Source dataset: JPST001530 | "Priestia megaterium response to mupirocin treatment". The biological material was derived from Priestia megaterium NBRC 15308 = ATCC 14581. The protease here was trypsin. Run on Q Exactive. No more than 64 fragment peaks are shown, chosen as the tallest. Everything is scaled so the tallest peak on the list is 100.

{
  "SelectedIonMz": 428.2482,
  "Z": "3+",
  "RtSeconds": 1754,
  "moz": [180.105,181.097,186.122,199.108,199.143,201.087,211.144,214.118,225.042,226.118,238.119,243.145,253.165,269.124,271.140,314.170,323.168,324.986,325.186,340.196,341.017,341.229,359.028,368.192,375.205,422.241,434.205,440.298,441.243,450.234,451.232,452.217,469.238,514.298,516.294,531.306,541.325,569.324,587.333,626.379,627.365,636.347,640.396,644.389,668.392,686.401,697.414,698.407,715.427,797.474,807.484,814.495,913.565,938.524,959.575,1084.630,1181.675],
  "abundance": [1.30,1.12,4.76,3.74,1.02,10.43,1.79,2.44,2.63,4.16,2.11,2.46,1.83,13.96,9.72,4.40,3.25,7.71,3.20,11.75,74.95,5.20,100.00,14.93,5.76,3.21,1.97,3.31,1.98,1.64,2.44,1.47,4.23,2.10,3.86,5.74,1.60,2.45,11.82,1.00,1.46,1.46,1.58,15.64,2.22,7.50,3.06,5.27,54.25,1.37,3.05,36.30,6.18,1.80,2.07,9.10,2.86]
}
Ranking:
1. TPGNVVALRPMK (prob. 99%)
Modified residues: none
Chemical formula: C56H99N17O15S
Calculated monoisotopic mass: 1281.7227 Da
Error: +0.0 ppm
Matched intensity: 43%
Bond coverage: 9 of 11
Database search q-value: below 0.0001
Protein's organism: Priestia megaterium
Observed mass: 1281.723 Da
Identified fragments:
y3+ +PMK: 375.21
y4+ +R: 531.31
y5+ +L: 644.39
y6+ +A: 715.43
y7+ +V: 814.50
y8+ +V: 913.57
y9++ +N: 514.30
y10+ +G: 1084.63
y11+ +P: 1181.68
b2+ +TP: 199.11
b5+ +GNV: 469.24
y5-NH3+: 627.37
y6-NH3+: 698.41
y7-NH3+: 797.47
b2-H2O+: 181.10
b3-H2O+: 238.12
b5-H2O+: 451.23
b5-NH3+: 452.22
a5+: 441.24
precursor-H2O+++: 422.24
internal PGN: 269.12
internal GNV: 271.14
internal ALR: 341.23
internal PGNV: 368.19
internal VALR: 440.30